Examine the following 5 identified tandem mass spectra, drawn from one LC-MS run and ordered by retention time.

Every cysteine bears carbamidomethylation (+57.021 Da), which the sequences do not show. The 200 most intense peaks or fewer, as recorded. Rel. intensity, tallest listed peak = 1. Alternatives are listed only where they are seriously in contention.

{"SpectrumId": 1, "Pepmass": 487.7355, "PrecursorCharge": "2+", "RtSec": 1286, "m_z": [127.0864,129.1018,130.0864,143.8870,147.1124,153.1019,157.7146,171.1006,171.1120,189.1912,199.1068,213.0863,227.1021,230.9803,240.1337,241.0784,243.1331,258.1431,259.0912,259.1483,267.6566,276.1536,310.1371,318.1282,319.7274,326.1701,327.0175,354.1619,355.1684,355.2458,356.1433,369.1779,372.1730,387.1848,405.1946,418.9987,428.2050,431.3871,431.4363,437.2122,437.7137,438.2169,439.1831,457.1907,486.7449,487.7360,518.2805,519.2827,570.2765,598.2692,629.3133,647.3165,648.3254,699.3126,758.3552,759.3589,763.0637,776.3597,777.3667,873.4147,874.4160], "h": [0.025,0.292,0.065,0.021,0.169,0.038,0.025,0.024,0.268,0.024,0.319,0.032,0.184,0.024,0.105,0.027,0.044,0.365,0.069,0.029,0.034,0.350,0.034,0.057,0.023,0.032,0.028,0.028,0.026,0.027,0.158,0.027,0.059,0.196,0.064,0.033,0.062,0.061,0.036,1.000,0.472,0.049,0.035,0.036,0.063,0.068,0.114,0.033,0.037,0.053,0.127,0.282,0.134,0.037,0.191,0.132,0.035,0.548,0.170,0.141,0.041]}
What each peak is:
y1 +K 147.1124
y2 +E 276.1536
y3 +E 405.1946
y4 +I 518.2805
y5 +E 647.3165
y6 +E 776.3597
y7 +P 873.4147
y7^2 437.2122
b2 +TP 199.1068
b4 +EE 457.1907
b5 +I 570.2765
b6 +E 699.3126
y1-18 129.1018
y1-17 130.0864
y2-18 258.1431
y3-18 387.1848
y5-18 629.3133
y6-18 758.3552
y7-18^2 428.2050
b3-18 310.1371
b4-18 439.1831
a2 171.1120
precursor^2 487.7360
int. PE 227.1021
int. EE-18 241.0784
int. EI 243.1331
int. EE 259.0912
int. EEI-18 354.1619
int. PEE 356.1433
int. EEI 372.1730
int. PEEIE 598.2692
y2-18 isotope 259.1483
y7^2 isotope 437.7137
y7^2 2nd isotope 438.2169
y4 isotope 519.2827
y5 isotope 648.3254
y6-18 isotope 759.3589
y6 isotope 777.3667
y7 isotope 874.4160
First choice: TPEEIEEK
How sure: secure
Close rivals: none in contention
Species: Homo sapiens

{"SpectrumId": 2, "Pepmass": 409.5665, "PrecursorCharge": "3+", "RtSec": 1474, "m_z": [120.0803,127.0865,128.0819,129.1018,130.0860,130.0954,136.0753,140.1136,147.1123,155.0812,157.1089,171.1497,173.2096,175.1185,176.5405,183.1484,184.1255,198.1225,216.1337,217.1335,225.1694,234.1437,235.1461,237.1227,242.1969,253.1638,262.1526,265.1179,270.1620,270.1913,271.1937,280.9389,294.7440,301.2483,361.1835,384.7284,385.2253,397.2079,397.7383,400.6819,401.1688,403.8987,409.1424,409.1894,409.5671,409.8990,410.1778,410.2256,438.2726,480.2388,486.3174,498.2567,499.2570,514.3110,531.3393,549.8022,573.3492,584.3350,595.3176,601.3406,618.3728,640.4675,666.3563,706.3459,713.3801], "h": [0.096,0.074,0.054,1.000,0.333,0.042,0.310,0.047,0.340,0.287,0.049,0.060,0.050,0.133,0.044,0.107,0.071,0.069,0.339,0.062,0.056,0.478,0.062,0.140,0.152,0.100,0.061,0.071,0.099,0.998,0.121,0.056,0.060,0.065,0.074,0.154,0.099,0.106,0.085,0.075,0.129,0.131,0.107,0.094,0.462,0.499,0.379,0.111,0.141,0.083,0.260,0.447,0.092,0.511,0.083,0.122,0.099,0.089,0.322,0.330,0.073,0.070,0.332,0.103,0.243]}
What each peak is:
y1 +K 147.1123
y2 +S 234.1437
y3 +Y 397.2079
y4 +T 498.2567
y6 +SK 713.3801
b2 +RI 270.1913
b3^2 +P 184.1255
b4 +F 514.3110
b5 +S 601.3406
y1-18 129.1018
y1-17 130.0860
y2-18 216.1337
y4-18 480.2388
b2-17 253.1638
b2-17^2 127.0865
b3-18^2 175.1185
a2 242.1969
a4 486.3174
a5 573.3492
precursor^3 409.5671
int. TY-28 237.1227
int. TY 265.1179
Imm-F 120.0803
Imm-Y 136.0753
y2 isotope 235.1461
b2 isotope 271.1937
precursor^3 isotope 409.8990
y4 isotope 499.2570
First choice: RIPFSKTYSK
How sure: secure
Close rivals: none in contention
Species: Homo sapiens

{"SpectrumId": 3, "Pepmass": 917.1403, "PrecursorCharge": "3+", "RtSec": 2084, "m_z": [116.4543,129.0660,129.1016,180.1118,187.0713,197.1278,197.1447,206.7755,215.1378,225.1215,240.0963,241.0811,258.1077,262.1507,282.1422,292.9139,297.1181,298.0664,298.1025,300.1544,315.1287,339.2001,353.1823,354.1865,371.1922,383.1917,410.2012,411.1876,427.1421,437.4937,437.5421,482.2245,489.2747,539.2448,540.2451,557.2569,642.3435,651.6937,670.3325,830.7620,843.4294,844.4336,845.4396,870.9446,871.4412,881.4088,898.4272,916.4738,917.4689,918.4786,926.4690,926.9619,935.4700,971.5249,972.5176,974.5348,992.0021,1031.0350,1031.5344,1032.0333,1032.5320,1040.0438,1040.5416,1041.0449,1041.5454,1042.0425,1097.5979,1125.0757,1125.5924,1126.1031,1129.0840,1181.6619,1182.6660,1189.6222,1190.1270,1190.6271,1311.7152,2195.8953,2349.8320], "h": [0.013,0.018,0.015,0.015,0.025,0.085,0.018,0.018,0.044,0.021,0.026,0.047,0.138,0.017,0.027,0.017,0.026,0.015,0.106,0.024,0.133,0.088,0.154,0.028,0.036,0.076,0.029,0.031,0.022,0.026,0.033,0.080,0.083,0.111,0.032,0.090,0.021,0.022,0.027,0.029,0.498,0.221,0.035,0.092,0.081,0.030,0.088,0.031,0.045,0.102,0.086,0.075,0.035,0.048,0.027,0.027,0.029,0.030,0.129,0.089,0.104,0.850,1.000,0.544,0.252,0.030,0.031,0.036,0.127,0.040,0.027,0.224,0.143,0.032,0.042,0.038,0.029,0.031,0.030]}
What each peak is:
y2 +SR 262.1507
y4 +NI 489.2747
y7 +PQE 843.4294
y8 +K 971.5249
y10 +PL 1181.6619
y15^2 870.9446
y18^2 +PLQ 1040.0438
y21^2 +EGI 1189.6222
b3 +EIQ 371.1922
b5 +EG 557.2569
y16-17^2 926.4690
y18-18^2 1031.0350
y18-17^2 1031.5344
b2-18 225.1215
b3-18 353.1823
b4-18 482.2245
b5-18 539.2448
a2 215.1378
int. EG 187.0713
int. QE-18 240.0963
int. QE 258.1077
int. EGI-18 282.1422
int. QEG-18 297.1181
int. EGI 300.1544
int. QEG 315.1287
int. PLQ 339.2001
b3-18 isotope 354.1865
b5-18 isotope 540.2451
y7 isotope 844.4336
y7 2nd isotope 845.4396
y15^2 isotope 871.4412
y18-17^2 isotope 1032.0333
y18-17^2 2nd isotope 1032.5320
y18^2 isotope 1040.5416
y18^2 2nd isotope 1041.0449
y18^2 3rd isotope 1041.5454
y10 isotope 1182.6660
y21^2 isotope 1190.1270
y21^2 2nd isotope 1190.6271
First choice: EIQEGIPLQSQSQEPLKPQENISR selected as M+1
How sure: probable
Close rivals: none in contention
Species: Homo sapiens

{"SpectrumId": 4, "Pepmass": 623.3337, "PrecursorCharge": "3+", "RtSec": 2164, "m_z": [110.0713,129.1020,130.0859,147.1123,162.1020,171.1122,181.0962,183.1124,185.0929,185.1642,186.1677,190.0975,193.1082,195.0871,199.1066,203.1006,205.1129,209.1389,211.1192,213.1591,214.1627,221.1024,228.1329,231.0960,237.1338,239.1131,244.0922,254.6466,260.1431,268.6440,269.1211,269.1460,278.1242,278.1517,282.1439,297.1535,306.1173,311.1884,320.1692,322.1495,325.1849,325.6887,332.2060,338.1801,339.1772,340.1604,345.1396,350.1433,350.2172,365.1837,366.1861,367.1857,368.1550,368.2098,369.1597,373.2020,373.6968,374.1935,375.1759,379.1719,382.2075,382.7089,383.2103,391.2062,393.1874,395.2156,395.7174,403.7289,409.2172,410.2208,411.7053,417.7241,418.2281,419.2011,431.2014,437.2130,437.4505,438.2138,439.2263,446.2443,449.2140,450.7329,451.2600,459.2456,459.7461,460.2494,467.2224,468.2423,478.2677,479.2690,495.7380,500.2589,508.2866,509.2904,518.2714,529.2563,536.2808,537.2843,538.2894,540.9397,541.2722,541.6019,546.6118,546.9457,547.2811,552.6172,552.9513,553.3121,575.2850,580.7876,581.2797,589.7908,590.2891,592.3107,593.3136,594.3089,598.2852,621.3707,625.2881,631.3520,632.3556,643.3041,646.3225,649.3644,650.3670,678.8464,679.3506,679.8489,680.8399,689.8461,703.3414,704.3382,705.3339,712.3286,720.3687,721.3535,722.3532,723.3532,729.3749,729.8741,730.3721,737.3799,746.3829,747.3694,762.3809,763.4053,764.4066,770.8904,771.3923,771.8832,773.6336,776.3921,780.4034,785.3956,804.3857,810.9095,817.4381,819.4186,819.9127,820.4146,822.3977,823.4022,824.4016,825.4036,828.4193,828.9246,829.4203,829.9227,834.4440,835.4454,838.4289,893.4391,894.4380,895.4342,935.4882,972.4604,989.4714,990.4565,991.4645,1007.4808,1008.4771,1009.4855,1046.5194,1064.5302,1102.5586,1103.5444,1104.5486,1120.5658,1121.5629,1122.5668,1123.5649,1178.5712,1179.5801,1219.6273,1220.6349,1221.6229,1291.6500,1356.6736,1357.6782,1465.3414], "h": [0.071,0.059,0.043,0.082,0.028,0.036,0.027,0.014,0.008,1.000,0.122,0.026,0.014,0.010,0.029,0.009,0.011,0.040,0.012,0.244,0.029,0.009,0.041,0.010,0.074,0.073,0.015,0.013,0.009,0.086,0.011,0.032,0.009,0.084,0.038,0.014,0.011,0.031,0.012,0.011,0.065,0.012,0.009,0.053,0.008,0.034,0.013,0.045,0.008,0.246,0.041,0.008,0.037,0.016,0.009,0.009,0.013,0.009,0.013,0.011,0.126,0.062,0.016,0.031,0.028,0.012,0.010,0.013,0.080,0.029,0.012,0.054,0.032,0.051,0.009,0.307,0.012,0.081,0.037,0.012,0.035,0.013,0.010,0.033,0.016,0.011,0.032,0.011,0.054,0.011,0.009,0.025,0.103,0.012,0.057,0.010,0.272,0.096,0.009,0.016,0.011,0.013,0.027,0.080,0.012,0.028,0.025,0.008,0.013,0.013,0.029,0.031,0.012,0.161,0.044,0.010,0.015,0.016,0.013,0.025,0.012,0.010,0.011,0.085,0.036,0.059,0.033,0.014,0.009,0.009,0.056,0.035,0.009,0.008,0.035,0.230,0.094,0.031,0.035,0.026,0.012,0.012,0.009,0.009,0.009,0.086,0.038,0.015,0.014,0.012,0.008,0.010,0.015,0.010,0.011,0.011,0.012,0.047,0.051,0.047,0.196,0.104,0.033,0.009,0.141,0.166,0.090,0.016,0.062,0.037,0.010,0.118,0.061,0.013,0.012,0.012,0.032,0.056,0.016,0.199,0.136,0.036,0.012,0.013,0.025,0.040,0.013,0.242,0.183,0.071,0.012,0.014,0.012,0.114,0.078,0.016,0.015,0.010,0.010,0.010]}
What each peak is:
y1 +K 147.1123
y2 +M 278.1517
y3 +S 365.1837
y4 +I 478.2677
y5 +N 592.3107
y6 +E 721.3535
y7 +T 822.3977
y7^2 411.7053
y8 +A 893.4391
y9 +N 1007.4808
y10 +L 1120.5658
y11 +V 1219.6273
y12 +H 1356.6736
y12^2 678.8464
y13^2 +T 729.3749
y15^2 +PT 828.4193
y15^3 552.6172
b2 +LV 213.1591
b6 649.3644
b6^2 325.1849
y1-18 129.1020
y1-17 130.0859
y2-18 260.1431
y5-17 575.2850
y6-18 703.3414
y7-18 804.3857
y9-18 989.4714
y9-17 990.4565
y10-18 1102.5586
y10-17 1103.5444
y13-18^2 720.3687
y14-18^2 770.8904
y15-18^2 819.4186
b6-18 631.3520
a2 185.1642
a6 621.3707
int. PT-28 171.1122
int. PT-18 181.0962
int. TT-18 185.0929
int. PT 199.1066
int. TT 203.1006
int. HV-28 209.1389
int. TH-28 211.1192
int. TH-18 221.1024
int. LN 228.1329
int. TE 231.0960
int. HV 237.1338
int. TH 239.1131
int. EN 244.0922
int. THV-18 320.1692
int. TTH-18 322.1495
int. THV 338.1801
int. TTH 340.1604
int. TEN 345.1396
int. HVL 350.2172
int. PTTH 437.2130
int. TTHV 439.2263
int. PTTHV 536.2808
Imm-H 110.0713
a2 isotope 186.1677
b2 isotope 214.1627
b6^2 isotope 325.6887
y3 isotope 366.1861
y3 2nd isotope 367.1857
int. PTTH isotope 438.2138
y4 isotope 479.2690
int. PTTHV isotope 537.2843
int. PTTHV 2nd isotope 538.2894
y15^3 isotope 552.9513
y5 isotope 593.3136
b6-18 isotope 632.3556
b6 isotope 650.3670
y12^2 isotope 679.3506
y12^2 2nd isotope 679.8489
y6-18 isotope 704.3382
y6 isotope 722.3532
y6 2nd isotope 723.3532
y13^2 isotope 729.8741
y13^2 2nd isotope 730.3721
y14-18^2 isotope 771.3923
y7 isotope 823.4022
y7 2nd isotope 824.4016
y7 3rd isotope 825.4036
y15^2 isotope 828.9246
y15^2 2nd isotope 829.4203
y15^2 3rd isotope 829.9227
y8 isotope 894.4380
y8 2nd isotope 895.4342
y9-17 isotope 991.4645
y9 isotope 1008.4771
y9 2nd isotope 1009.4855
y10-17 isotope 1104.5486
y10 isotope 1121.5629
y10 2nd isotope 1122.5668
y10 3rd isotope 1123.5649
y11 isotope 1220.6349
y12 isotope 1357.6782
First choice: LVPTTHVLNATENISMK
How sure: secure
Close rivals: none in contention
Species: Homo sapiens

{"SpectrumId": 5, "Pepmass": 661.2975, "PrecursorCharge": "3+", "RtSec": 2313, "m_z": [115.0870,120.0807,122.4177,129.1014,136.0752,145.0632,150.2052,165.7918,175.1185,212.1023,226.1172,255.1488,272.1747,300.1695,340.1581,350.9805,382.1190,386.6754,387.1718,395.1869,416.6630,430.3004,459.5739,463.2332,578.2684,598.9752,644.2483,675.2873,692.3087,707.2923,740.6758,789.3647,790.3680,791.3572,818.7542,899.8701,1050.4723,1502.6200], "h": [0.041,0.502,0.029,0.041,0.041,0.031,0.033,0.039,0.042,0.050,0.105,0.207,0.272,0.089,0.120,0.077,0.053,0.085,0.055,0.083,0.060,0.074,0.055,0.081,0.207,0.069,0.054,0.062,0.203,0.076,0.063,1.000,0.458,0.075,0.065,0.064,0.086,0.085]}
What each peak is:
y1 +R 175.1185
y6 692.3087
y7 +P 789.3647
y7^2 395.1869
y9 +NF 1050.4723
b2 +WI 300.1695
b3 +Y 463.2332
b4 +D 578.2684
b5 +E 707.2923
y6-17 675.2873
y7-17^2 386.6754
y13-17 1502.6200
a2 272.1747
int. PN 212.1023
int. PQ 226.1172
int. PQN 340.1581
Imm-F 120.0807
Imm-Y 136.0752
y7 isotope 790.3680
First choice: WIYDEPQNFPNSGMQR
How sure: secure
Close rivals: none in contention
Species: Homo sapiens

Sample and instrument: The analysed material came from Homo sapiens. The protein sample was treated with trypsin for digestion. The fragmentation method was HCD.